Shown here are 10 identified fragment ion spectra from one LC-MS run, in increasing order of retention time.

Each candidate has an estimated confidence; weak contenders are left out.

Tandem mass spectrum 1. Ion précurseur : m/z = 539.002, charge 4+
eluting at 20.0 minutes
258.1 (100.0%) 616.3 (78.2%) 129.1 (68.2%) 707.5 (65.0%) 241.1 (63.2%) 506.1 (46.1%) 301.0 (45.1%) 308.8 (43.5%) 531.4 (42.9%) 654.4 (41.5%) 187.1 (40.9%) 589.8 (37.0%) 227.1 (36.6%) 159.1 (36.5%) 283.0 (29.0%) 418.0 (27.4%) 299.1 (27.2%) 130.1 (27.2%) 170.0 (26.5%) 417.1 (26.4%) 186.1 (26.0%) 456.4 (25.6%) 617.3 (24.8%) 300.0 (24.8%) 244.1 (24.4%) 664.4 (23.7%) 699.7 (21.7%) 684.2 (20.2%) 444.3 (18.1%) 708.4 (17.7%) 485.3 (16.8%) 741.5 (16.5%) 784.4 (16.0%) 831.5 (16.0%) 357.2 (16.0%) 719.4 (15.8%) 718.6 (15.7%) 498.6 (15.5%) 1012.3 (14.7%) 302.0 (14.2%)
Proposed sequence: EQDRAHACPAVEETPMNVR
Estimated confidence: 0.90
Competing matches: none found
Marked peaks: 616.3 [y5], 308.8 [y5^2], 1012.3 [y18^2], 258.1 [b2], 301.0 [b5^2], 456.4 [b8^2], 589.8 [b11^2], 654.4 [b12^2], 718.6 [b13^2], 664.4 [y12-H2O^2], 531.4 [b10-H2O^2], 617.3 [y5+i]

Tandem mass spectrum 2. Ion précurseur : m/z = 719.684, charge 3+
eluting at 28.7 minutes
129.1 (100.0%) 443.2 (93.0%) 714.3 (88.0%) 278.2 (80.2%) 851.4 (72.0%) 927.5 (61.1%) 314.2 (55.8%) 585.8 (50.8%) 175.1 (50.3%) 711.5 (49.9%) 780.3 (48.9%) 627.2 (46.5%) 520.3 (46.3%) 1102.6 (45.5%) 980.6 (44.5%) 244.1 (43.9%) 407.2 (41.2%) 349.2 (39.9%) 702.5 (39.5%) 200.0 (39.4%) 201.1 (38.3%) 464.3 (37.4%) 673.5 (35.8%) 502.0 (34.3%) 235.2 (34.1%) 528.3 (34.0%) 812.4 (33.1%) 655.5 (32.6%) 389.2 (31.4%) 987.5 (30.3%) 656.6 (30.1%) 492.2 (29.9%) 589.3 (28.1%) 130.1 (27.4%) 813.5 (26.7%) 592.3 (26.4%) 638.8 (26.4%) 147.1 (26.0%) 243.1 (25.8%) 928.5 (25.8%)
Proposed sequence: RPLLAFACDDKDGKYDSSR
Estimated confidence: 0.90
Competing matches: none found
Marked peaks: 175.1 [y1], 349.2 [y3], 627.2 [y5], 314.2 [y5^2], 812.4 [y7], 927.5 [y8], 528.3 [y9^2], 585.8 [y10^2], 987.5 [b9], 1102.6 [b10], 673.5 [b12^2], 129.1 [a1], 464.3 [y4 or y8^2], 928.5 [y8+i]

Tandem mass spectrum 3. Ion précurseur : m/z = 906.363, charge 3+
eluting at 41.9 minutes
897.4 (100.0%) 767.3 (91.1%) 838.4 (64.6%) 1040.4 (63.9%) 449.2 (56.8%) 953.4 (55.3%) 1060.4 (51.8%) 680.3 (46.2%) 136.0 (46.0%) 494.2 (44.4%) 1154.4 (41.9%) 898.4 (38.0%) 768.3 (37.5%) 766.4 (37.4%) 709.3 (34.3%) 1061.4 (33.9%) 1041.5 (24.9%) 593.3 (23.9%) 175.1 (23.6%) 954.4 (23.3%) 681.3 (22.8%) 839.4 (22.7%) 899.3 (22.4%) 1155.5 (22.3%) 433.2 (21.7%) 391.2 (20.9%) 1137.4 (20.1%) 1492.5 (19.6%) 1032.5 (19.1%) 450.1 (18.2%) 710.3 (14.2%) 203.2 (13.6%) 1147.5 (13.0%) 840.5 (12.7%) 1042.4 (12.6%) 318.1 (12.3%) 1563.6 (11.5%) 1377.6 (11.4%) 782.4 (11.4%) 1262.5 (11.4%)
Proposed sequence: RYEPYGMYSDDDANSDASSVCSER
Estimated confidence: 0.90
Competing matches: none found
Marked peaks: 175.1 [y1], 391.2 [y3], 494.2 [y4], 593.3 [y5], 680.3 [y6], 767.3 [y7], 838.4 [y8], 953.4 [y9], 1040.4 [y10], 1154.4 [y11], 449.2 [b3], 709.3 [b5], 766.4 [b6], 897.4 [b7], 1060.4 [b8], 1147.5 [b9], 1262.5 [b10], 1377.6 [b11], 1492.5 [b12], 1563.6 [b13], 782.4 [b13^2], 1137.4 [y11-NH3], 1032.5 [a8], 136.0 [immonium Y], 450.1 [b3+i], 681.3 [y6+i], 710.3 [b5+i], 768.3 [y7+i], 898.4 [b7+i], 954.4 [y9+i], 1041.5 [y10+i], 1061.4 [b8+i], 1155.5 [y11+i]

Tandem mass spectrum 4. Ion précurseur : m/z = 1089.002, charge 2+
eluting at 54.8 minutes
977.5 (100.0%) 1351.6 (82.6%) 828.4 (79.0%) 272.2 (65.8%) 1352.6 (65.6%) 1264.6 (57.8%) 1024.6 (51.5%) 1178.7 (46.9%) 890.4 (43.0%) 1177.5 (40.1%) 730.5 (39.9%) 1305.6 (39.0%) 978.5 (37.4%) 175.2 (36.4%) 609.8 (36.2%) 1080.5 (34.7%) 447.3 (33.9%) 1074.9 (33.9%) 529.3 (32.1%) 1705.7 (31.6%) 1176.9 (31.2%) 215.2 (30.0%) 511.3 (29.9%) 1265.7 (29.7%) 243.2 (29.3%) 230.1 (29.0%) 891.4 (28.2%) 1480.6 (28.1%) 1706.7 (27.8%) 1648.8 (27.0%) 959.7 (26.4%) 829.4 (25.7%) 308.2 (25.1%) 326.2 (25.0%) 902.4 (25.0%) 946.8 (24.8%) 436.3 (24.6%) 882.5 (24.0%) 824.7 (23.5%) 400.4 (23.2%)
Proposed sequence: ELTQGPAESSSLSGCGSWQPR
Estimated confidence: 0.90
Competing matches: none found
Marked peaks: 175.2 [y1], 272.2 [y2], 400.4 [y3], 730.5 [y6], 890.4 [y8], 977.5 [y9], 1177.5 [y11], 1264.6 [y12], 1351.6 [y13], 1480.6 [y14], 1648.8 [y16], 824.7 [y16^2], 1705.7 [y17], 1024.6 [y20^2], 243.2 [b2], 529.3 [b5], 326.2 [b3-H2O], 511.3 [b5-H2O], 215.2 [a2], 1080.5 [precursor-H2O^2], 891.4 [y8+i], 978.5 [y9+i], 1265.7 [y12+i], 1352.6 [y13+i], 1706.7 [y17+i]

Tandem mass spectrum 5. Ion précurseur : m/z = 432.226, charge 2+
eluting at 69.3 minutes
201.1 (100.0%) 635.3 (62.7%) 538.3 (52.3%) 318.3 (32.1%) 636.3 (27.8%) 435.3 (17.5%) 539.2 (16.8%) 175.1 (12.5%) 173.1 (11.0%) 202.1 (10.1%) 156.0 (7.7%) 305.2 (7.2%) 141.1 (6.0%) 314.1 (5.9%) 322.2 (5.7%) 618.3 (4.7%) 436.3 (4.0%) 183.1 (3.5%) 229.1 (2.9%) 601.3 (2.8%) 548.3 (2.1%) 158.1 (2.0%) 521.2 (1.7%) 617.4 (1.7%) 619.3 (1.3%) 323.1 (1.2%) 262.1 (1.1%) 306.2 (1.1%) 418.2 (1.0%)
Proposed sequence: DIPCIFR
Estimated confidence: 0.90
Competing matches: none found
Marked peaks: 175.1 [y1], 322.2 [y2], 435.3 [y3], 538.3 [y4], 635.3 [y5], 318.3 [y5^2], 229.1 [b2], 305.2 [y2-NH3], 618.3 [y5-NH3], 201.1 [a2], 436.3 [y3+i], 539.2 [y4+i], 619.3 [y5-NH3+i], 636.3 [y5+i]

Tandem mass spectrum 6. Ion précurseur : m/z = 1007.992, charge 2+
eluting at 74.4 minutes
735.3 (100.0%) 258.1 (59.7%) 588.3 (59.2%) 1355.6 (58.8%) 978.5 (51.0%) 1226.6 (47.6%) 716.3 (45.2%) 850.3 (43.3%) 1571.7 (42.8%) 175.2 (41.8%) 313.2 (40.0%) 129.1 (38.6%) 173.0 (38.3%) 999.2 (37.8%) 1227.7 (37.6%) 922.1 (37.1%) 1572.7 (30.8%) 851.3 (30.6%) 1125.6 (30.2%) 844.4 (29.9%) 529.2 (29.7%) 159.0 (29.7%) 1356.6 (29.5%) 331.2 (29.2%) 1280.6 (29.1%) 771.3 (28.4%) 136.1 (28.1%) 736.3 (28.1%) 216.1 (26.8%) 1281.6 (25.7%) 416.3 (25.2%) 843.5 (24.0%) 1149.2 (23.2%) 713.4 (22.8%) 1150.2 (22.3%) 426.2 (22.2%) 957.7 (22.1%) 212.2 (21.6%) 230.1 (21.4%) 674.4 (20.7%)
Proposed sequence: TAGTICLETFKDFPQMGR
Estimated confidence: 0.90
Competing matches: none found
Marked peaks: 175.2 [y1], 588.3 [y5], 735.3 [y6], 850.3 [y7], 978.5 [y8], 1125.6 [y9], 1226.6 [y10], 1355.6 [y11], 1571.7 [y13], 922.1 [y16^2], 957.7 [y17^2], 173.0 [b2], 230.1 [b3], 331.2 [b4], 1280.6 [b12], 212.2 [b3-H2O], 313.2 [b4-H2O], 426.2 [b5-H2O], 529.2 [b6-H2O], 771.3 [b8-H2O], 416.3 [a5], 999.2 [precursor-H2O^2], 736.3 [y6+i], 851.3 [y7+i], 1227.7 [y10+i], 1281.6 [b12+i], 1356.6 [y11+i], 1572.7 [y13+i]

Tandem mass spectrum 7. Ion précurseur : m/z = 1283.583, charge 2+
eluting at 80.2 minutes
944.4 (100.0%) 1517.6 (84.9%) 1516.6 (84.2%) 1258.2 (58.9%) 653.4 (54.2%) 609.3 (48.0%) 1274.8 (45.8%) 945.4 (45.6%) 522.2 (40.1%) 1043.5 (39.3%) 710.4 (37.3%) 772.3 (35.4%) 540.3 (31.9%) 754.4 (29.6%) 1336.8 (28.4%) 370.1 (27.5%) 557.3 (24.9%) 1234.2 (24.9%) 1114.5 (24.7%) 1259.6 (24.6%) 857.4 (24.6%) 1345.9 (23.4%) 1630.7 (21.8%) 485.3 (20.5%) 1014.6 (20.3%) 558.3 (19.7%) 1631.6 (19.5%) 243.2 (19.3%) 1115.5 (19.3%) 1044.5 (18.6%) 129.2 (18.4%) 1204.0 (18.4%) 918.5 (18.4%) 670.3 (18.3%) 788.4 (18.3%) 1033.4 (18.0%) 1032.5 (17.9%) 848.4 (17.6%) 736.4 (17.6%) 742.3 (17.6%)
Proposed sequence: QNSGSTLTFNPSSMAVSFTSGSCQK
Estimated confidence: 0.90
Competing matches: none found
Marked peaks: 522.2 [y5], 609.3 [y6], 710.4 [y7], 857.4 [y8], 944.4 [y9], 1043.5 [y10], 1114.5 [y11], 1516.6 [y15], 1630.7 [y16], 243.2 [b2], 370.1 [b4-NH3], 557.3 [b6-H2O], 670.3 [b7-H2O], 772.3 [b8-NH3], 918.5 [b9-H2O], 1032.5 [b10-H2O], 1033.4 [b10-NH3], 1274.8 [precursor-H2O^2], 945.4 [y9+i], 1044.5 [y10+i], 1115.5 [y11+i], 1517.6 [y15+i], 1631.6 [y16+i]

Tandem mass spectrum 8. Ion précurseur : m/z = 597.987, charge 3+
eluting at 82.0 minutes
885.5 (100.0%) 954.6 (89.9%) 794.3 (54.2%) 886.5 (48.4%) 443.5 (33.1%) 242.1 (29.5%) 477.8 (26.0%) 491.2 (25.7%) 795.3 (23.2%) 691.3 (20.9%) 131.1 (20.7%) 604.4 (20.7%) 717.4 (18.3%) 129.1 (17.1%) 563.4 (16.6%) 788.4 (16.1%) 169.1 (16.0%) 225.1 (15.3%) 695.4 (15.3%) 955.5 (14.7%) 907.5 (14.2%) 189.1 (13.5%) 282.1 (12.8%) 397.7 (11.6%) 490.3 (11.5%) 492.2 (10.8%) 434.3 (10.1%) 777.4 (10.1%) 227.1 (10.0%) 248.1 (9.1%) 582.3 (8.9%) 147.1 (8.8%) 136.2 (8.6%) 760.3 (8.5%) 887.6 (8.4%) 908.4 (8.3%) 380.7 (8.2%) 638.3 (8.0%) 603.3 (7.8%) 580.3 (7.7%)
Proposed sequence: KEFSAQCIPALLGWTK
Estimated confidence: 0.90
Competing matches: none found
Marked peaks: 147.1 [y1], 248.1 [y2], 434.3 [y3], 491.2 [y4], 604.4 [y5], 717.4 [y6], 788.4 [y7], 885.5 [y8], 443.5 [y8^2], 563.4 [b5], 282.1 [b5^2], 691.3 [b6], 794.3 [b7], 397.7 [b7^2], 907.5 [b8], 129.1 [y1-H2O], 777.4 [b7-NH3], 795.3 [b7+i], 886.5 [y8+i], 908.4 [b8+i]

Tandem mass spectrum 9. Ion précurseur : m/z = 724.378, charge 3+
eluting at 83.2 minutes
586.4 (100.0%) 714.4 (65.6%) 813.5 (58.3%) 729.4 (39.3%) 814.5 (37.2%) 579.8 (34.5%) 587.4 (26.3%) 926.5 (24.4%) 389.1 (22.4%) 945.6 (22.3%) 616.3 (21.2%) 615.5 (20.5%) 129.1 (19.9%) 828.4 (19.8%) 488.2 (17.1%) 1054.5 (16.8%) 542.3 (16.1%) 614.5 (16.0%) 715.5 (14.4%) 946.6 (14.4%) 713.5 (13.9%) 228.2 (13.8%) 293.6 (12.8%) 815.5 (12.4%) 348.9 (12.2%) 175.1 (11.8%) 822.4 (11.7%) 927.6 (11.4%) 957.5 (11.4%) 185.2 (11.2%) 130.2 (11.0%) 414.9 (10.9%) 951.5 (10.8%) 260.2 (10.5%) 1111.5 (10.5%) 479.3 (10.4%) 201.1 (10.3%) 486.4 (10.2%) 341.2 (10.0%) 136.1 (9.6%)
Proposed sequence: ALHQGDSLECTAMTVQILLK
Estimated confidence: 0.90
Competing matches: none found
Marked peaks: 260.2 [y2], 486.4 [y4], 614.5 [y5], 713.5 [y6], 945.6 [y8], 185.2 [b2], 822.4 [b8], 951.5 [b9], 1054.5 [b10], 129.1 [y1-H2O], 479.3 [a5], 946.6 [y8+i]

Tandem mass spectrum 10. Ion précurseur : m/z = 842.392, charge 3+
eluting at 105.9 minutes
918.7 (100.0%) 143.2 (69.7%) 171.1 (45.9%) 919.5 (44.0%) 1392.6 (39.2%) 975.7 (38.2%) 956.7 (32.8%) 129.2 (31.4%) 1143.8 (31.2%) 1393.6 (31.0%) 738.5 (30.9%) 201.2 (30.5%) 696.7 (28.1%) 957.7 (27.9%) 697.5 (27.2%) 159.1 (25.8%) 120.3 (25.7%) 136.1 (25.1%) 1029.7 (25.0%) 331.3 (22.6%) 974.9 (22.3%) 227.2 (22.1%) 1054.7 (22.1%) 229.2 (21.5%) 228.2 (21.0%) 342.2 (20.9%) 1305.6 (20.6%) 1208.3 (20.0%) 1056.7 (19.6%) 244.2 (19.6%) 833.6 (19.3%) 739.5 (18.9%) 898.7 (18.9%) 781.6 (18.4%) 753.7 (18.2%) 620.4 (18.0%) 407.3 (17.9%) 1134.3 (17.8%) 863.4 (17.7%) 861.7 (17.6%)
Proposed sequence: AVENYINCLLSGEEHDMWVFR
Estimated confidence: 0.90
Competing matches: none found
Marked peaks: 738.5 [y5], 1305.6 [y10], 1392.6 [y11], 696.7 [y11^2], 753.7 [y12^2], 861.7 [y14^2], 918.7 [y15^2], 974.9 [y16^2], 1056.7 [y17^2], 171.1 [b2], 143.2 [a2], 120.3 [immonium F], 136.1 [immonium Y], 159.1 [immonium W], 739.5 [y5+i], 1393.6 [y11+i]

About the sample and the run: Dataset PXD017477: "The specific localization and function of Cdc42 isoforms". Derived from Homo sapiens. The sample: strain: HEK; material: cell lysate; extract: GFP-Trap immunoprecipitation, on-bead trypsin/LysC digest; time: 2 days after transfection. The peptides come from proteins digested with trypsin. The measurements used Orbitrap Fusion as the mass spectrometer and HCD for fragmentation. Fragments were measured at unit resolution, so match them within 0.5 m/z.